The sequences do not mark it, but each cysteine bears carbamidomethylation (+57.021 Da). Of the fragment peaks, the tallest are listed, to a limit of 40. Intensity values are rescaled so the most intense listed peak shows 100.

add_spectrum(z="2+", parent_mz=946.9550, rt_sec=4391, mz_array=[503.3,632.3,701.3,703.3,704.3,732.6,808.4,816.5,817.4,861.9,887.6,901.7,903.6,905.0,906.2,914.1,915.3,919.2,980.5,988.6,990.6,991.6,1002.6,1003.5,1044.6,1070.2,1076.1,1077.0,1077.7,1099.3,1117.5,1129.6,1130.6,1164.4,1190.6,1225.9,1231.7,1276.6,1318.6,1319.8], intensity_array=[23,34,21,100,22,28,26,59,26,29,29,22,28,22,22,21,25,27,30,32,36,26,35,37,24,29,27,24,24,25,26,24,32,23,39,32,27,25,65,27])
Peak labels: y6 703.3 | y12 1318.6 | y7 816.5 | b11 1190.6 | y5 632.3 | y9 988.6 | y15++ 861.9 | y8 887.6 | y11 1231.7 | y12 isotope 1319.8 | y7 isotope 817.4 | y10 1117.5 | y4 503.3 | y6 isotope 704.3
Hits:
1) AVCMLSNT[Formyl]TAIAEAWAR | moderate, 80%
2) AVCMLSNTT[Formyl]AIAEAWAR | very low, 5%
Precursor neutral mass: 1891.895 Da

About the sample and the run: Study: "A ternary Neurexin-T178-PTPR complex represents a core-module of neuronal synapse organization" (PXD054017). Species in the dataset: Mus musculus and Rattus norvegicus. The sample: material: brain membrane fraction; treatment: affinity purification with anti-GBRG2; method: Orbitrap Elite, CID top10. For digestion, trypsin was used. Expect fragment mass errors of up to 0.5 m/z.